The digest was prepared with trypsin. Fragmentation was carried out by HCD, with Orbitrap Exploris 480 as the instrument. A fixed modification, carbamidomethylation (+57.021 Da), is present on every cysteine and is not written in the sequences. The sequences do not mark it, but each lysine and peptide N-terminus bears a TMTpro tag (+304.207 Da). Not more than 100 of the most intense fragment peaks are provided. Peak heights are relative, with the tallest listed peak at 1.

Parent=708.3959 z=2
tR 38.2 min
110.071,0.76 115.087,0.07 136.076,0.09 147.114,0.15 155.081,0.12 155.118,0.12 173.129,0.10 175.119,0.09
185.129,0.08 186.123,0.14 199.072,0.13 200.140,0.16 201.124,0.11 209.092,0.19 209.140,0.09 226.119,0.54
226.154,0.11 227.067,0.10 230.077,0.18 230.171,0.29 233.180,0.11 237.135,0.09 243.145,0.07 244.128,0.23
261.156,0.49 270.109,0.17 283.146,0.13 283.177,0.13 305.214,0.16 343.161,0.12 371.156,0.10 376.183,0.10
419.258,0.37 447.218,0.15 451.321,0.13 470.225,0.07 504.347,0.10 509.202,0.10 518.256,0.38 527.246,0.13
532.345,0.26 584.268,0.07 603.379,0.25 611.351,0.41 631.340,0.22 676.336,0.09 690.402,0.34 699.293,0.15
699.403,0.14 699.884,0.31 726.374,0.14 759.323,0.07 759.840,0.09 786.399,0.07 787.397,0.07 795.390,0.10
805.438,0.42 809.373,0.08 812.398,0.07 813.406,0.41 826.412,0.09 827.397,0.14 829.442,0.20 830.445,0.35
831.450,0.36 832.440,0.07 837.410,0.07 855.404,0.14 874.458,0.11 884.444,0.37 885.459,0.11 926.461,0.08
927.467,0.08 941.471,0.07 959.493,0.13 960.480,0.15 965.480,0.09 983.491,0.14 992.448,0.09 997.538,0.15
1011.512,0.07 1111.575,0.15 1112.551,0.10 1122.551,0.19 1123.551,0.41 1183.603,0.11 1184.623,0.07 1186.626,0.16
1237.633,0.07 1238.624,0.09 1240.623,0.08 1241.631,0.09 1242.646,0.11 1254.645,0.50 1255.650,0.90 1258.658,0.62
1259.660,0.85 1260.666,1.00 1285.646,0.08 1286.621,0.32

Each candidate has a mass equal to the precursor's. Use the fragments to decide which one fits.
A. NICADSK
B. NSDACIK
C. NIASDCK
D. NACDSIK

C. b and y ions that find a matching peak: 6 for A, 4 for B, 12 for C and 5 for D.

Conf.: very strong, 99%
Peaks accounted for:
  305.214 whole tag
  419.258 b1
  451.321 y1
  504.347 a2
  532.345 b2
  603.379 b3
  611.351 y2
  690.402 b4
  699.403 prec-H2O++
  699.884 prec-NH3++
  726.374 y3
  795.390 y4-H2O
  805.438 b5
  813.406 y4
  884.444 y5
  885.459 y5 isotope
  965.480 b6
  997.538 y6